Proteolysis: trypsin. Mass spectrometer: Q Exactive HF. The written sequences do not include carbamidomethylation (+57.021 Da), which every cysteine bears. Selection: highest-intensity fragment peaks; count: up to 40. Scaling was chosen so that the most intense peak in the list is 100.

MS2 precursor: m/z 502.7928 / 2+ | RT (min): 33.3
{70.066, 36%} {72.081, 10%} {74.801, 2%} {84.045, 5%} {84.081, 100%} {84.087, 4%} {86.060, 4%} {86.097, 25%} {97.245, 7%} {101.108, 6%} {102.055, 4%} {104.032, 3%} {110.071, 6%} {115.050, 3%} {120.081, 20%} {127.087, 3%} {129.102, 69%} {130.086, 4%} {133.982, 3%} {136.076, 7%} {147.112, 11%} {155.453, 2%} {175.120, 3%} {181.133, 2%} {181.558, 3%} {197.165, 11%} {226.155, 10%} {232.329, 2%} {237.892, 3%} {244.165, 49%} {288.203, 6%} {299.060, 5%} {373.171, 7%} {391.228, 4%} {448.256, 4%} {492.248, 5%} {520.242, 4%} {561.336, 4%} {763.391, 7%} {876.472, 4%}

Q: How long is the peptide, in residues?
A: 9 residues.

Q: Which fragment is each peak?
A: 147.11 (y1), 244.17 (y2), 391.23 (y3), 448.26 (y4), 561.34 (y5), 763.39 (y7), 876.47 (y8), 129.10 (y1-H2O), 130.09 (y1-NH3), 226.16 (y2-H2O), 101.11 (a1), 373.17 (int. SDLG), 70.07 (P immonium), 84.08 (K-NH3 immonium), 86.10 (L/I immonium), 120.08 (F immonium)

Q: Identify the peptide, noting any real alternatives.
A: KISDLGFPK
Posterior probability: 99%

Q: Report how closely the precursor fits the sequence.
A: Against the calculated m/z of 502.7924, the error is +0.8 ppm.

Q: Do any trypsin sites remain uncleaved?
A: Uncut after K1; total 1.